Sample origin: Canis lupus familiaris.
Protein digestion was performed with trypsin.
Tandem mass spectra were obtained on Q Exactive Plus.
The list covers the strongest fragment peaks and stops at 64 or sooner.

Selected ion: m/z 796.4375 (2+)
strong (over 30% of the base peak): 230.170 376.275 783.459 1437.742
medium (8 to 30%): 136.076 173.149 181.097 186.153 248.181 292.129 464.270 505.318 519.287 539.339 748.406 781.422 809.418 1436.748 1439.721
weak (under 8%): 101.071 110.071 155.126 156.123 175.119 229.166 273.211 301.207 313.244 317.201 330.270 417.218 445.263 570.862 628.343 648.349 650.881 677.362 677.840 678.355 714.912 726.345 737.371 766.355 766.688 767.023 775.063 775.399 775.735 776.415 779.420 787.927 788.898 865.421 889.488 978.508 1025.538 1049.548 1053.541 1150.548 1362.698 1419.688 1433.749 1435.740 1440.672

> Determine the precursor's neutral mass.
1590.860 Da, which is the difference m/z − 1.00728 multiplied by 2.

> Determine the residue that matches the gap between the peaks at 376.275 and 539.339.
The step is 163.064; tyrosine (Y) has residue mass 163.063 and matches it.

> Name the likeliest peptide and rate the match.
YQC(+57.02)K(+229.16)PFYK(+229.16) - 99%

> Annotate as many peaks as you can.
tag ion 230.17 | y4 783.46 | y1 376.28 | b4 809.42 | immonium Y 136.08 | a4 781.42 | y2 539.34 | b2 292.13 | y6++ 650.88 | immonium Q 101.07 | y7++ 714.91 | precursor-NH3++ 787.93 | y5++ 570.86 | a6 1025.54 | b6 1053.54

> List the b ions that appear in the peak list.
b2, b4 and b6.

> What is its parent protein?
Haptoglobin (HP, P19006), residues 32 to 39 (shared; other genes: 2).

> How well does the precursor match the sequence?
The m/z should be 796.4390 in theory, so the error is -1.9 ppm.